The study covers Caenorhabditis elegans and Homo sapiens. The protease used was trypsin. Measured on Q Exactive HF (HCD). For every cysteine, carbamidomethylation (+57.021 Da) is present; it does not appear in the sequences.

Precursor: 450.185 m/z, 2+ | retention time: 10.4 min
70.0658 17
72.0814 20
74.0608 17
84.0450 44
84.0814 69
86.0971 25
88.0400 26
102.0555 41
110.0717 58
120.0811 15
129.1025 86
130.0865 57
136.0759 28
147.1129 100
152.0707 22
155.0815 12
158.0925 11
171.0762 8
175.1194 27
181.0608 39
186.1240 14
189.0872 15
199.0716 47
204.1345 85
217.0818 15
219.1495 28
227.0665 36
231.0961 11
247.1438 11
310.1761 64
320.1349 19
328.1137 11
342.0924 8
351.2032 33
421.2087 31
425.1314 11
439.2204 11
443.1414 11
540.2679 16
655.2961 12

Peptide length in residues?
7 residues.

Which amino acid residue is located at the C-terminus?
Lysine [K].

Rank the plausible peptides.
EDDTEYK
Confidence in the match: 99%
Other contenders: none

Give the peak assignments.
147.1129 (y1); 310.1761 (y2); 439.2204 (y3); 540.2679 (y4); 655.2961 (y5); 129.1025 (y1-H2O); 130.0865 (y1-NH3); 421.2087 (y3-H2O); 227.0665 (b2-H2O); 342.0924 (b3-H2O); 443.1414 (b4-H2O); 102.0555 (a1); 217.0818 (a2); 74.0608 (imm T); 84.0450 (imm E-H2O); 84.0814 (imm K-NH3); 88.0400 (imm D); 136.0759 (imm Y)